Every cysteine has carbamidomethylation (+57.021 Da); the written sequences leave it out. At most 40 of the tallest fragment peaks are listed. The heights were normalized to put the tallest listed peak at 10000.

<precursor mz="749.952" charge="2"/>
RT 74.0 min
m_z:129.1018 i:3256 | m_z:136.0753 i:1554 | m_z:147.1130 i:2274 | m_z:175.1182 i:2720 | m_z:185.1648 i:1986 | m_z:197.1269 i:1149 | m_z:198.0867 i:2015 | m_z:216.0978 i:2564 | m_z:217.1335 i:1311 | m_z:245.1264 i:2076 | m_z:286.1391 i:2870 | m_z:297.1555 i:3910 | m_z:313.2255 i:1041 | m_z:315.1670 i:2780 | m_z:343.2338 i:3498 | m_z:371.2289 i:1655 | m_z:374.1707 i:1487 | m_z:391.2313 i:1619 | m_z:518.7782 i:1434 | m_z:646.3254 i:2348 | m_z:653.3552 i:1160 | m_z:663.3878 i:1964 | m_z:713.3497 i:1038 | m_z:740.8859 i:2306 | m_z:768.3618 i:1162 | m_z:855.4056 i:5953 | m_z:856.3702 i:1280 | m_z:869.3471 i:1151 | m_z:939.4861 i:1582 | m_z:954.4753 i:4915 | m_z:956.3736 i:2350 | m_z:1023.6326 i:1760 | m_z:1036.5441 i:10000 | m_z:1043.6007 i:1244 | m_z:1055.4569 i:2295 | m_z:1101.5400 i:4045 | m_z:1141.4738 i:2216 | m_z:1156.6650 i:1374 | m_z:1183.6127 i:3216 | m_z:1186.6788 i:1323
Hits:
- KAIYGPNVISIPVK | very likely
Elemental formula: C71H119N17O18 | Calculated mass: 1497.8919 Da | Matched intensity: 18% | Organism: Homo sapiens | Order not fixed by the main ion series: K1-I3, G5-S10, P12-V13
Matched peaks: 343.2338 [y3], 129.1018 [y1-H2O], 147.1130 [y1], 1023.6326 [y10], 136.0753 [imm. Y], 1156.6650 [b11], 1186.6788 [y11], 1043.6007 [b10], 313.2255 [b3]
Another precursor seems to contribute: QSVFPFESGKPFK (2+, m/z 749.39): 216.0978 [b2], 315.1670 [b3], 391.2313 [y3], 663.3878 [y6], 1036.5441 [y9], 1183.6127 [y10]

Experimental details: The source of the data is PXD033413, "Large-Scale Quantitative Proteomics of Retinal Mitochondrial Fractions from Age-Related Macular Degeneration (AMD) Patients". The sample under study is from Homo sapiens. Conditions of this sample: material: retinal pigment epithelium, organelle-enriched fraction; clinical group: early AMD (Minnesota Grading System stage 2). Peptides were produced with trypsin as the protease. The instrument used was Orbitrap Fusion Lumos.